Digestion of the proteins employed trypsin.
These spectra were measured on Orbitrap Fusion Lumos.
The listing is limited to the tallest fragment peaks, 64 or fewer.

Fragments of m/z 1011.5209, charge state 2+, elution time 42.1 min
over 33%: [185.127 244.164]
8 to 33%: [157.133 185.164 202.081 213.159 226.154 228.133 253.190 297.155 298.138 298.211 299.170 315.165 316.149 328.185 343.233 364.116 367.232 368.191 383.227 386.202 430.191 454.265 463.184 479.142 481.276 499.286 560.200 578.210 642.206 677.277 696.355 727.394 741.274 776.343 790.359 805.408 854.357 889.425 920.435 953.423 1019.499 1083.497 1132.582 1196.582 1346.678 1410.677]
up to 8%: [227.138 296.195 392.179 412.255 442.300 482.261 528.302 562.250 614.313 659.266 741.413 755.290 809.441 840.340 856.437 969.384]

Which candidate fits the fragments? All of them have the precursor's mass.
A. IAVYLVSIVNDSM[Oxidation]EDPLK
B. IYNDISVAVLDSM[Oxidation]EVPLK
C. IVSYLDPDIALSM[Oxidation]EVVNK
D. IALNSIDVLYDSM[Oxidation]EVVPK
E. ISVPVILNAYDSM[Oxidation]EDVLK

Choice D, IALNSIDVLYDSM[Oxidation]EVVPK. Matched b and y ions by option: 1 for A, 1 for B, 1 for C, 13 for D and 0 for E.

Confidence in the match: 0.99
Annotated peaks: 157.133: a2, 185.127: b2, 226.154: y2-H2O, 227.138: y2-NH3, 244.164: y2, 296.195: internal VVP, 297.155: internal LNS-H2O, 298.138: internal SID-H2O, 298.211: b3, 299.170: internal ALN, 315.165: internal LNS, 316.149: internal SID, 328.185: internal IDV, 343.233: y3, 364.116: internal SM[Oxidation]E, 386.202: internal ALNS, 392.179: internal LYD, 412.255: b4, 430.191: internal NSID, 442.300: y4, 463.184: internal SM[Oxidation]EV, 479.142: internal DSM[Oxidation]E, 481.276: b5-H2O, 482.261: b5-NH3, 499.286: b5, 727.394: b7, 741.413: y7-CH4SO, 805.408: y7, 809.441: b8-NH3, 856.437: y8-CH4SO, 920.435: y8, 1019.499: y9-CH4SO, 1083.497: y9, 1132.582: y10-CH4SO, 1196.582: y10, 1346.678: y12-CH4SO, 1410.677: y12